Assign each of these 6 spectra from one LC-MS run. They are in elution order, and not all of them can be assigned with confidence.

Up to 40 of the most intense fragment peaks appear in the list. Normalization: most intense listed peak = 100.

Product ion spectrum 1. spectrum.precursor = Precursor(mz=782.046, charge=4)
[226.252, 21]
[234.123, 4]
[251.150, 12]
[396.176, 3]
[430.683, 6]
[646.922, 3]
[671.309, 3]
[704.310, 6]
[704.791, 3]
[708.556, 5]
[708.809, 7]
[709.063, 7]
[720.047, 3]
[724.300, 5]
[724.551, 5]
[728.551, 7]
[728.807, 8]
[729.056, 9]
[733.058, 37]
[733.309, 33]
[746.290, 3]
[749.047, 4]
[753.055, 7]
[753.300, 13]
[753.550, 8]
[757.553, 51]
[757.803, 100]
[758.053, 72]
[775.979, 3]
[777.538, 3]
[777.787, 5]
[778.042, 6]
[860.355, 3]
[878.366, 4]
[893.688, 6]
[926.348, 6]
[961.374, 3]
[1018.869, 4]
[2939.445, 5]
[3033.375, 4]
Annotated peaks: none
Match: unknown

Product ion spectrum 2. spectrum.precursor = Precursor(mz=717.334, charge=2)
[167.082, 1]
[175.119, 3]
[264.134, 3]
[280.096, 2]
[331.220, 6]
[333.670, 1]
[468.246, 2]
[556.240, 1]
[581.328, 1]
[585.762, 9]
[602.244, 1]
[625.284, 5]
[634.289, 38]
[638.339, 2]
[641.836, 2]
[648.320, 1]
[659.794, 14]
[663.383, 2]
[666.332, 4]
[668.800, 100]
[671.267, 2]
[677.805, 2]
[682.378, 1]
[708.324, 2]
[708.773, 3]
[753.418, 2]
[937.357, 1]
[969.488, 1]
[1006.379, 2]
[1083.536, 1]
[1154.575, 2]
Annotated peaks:
280.096  b2
468.246  y4
581.328  y5
641.836  y12^2
682.378  y6
708.324  parent-H2O^2
753.418  y7
969.488  y9
1083.536  y10
1154.575  y11
Match: C(triox)KANSEATLGTYK - 40%

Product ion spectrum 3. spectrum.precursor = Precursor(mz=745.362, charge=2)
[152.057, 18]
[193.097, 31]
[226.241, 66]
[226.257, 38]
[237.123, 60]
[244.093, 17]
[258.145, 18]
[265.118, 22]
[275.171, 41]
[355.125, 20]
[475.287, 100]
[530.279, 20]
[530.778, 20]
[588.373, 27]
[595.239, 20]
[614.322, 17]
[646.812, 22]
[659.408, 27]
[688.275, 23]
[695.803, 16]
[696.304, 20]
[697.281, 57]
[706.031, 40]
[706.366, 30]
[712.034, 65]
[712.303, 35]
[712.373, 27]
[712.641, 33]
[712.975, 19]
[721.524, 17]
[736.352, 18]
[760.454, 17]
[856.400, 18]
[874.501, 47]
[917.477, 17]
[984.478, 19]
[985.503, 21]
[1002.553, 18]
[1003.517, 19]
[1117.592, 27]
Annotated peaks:
258.145  y2-NH3
275.171  y2
355.125  b3-H2O
475.287  y4
588.373  y5
614.322  y11-H2O^2
659.408  y6
736.352  parent-H2O^2
760.454  y7
874.501  y8
1002.553  y9
1117.592  y10
Match: EDQN(deam)QNTAISIQK - 98%
Elemental formula: C60H100N18O26

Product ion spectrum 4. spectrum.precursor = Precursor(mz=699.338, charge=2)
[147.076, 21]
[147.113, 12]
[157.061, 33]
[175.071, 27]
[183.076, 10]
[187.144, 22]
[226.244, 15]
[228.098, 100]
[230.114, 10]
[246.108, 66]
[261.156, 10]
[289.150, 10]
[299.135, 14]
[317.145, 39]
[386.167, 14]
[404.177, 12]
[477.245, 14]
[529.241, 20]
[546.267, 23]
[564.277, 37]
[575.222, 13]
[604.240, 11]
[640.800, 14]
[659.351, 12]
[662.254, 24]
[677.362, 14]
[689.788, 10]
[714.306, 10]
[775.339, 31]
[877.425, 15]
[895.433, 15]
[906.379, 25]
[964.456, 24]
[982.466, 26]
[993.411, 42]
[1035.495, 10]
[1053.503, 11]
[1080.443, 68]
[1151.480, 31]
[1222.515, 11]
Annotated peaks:
714.306  y7
1053.503  b11-NH3
Match: NSLAQAVVEGTGDH - 55%; else TISNSSNNSSMKK - 20%

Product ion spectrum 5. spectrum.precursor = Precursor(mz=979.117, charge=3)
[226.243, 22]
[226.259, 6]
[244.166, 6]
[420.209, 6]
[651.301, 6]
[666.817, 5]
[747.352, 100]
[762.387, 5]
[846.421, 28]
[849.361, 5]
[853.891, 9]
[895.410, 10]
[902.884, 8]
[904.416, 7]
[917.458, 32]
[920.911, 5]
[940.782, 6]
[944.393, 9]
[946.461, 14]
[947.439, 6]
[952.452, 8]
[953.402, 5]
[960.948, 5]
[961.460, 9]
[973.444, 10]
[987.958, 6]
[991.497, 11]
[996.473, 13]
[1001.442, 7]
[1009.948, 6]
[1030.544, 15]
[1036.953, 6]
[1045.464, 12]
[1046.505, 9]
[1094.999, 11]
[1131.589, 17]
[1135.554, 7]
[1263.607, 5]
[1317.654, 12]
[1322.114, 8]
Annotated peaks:
420.209  y4
666.817  b14-H3PO4^2
747.352  y7
762.387  b7
846.421  y8
853.891  b18-H3PO4^2
902.884  b18^2
904.416  b19-H3PO4^2
917.458  y9
944.393  b19-H2O^2
946.461  parent-H3PO4^3
953.402  b19^2
960.948  b20-H3PO4^2
973.444  parent-NH3^3
987.958  y21-H3PO4^2
991.497  b9
996.473  b21-H3PO4^2
1009.948  b20^2
1030.544  y10
1036.953  y21^2
1045.464  b21^2
1094.999  b22^2
1131.589  y11
1135.554  b11
1263.607  b13
1317.654  y13
Match: PVVNHNTTQGSGAS(ph)STGETLAVPTEASDK - 80%; else PVVNHNTTQGSGASS(ph)TGETLAVPTEASDK - 10%

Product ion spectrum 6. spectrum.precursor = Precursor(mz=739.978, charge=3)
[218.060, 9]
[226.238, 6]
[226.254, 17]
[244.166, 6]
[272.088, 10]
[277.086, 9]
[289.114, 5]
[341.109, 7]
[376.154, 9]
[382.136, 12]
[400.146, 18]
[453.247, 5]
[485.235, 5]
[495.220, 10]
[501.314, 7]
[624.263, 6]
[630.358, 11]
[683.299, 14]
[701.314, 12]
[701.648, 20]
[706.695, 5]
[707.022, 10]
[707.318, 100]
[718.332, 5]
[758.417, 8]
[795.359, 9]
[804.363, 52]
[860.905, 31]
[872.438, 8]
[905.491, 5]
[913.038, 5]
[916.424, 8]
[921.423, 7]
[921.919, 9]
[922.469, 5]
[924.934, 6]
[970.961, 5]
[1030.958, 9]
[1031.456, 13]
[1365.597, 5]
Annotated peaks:
244.166  y2
272.088  b3-H3PO4
400.146  b4-H3PO4
453.247  y7^2
501.314  y4
630.358  y5
683.299  y11^2
707.318  parent-H3PO4^3
758.417  y6
795.359  y13-H2O^2
804.363  y13^2
860.905  y14^2
905.491  y7
916.424  y15-NH3^2
924.934  y15^2
1365.597  y11
Match: S(ph)SDQIELDDDDFQETRPK - 60%; else SS(ph)DQIELDDDDFQETRPK - 40%

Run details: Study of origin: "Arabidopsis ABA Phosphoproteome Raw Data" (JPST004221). The sample was taken from Arabidopsis thaliana. The study tracks how the Arabidopsis phosphoproteome responds to abscisic acid over time in shoots and roots. Two-week-old wild-type Col-0 seedlings were treated with 50 µM ABA for 0, 15, 30 and 90 min, with three independent biological replicates per condition. Sample conditions: strain: Col-0; genotype: wild type; material: root; treatment: abscisic acid (ABA); dose: 50 µM; time: 0 min; extract: phosphopeptide enrichment (HAMMOC). Protease for the digest: trypsin. These are HCD spectra acquired on Q Exactive.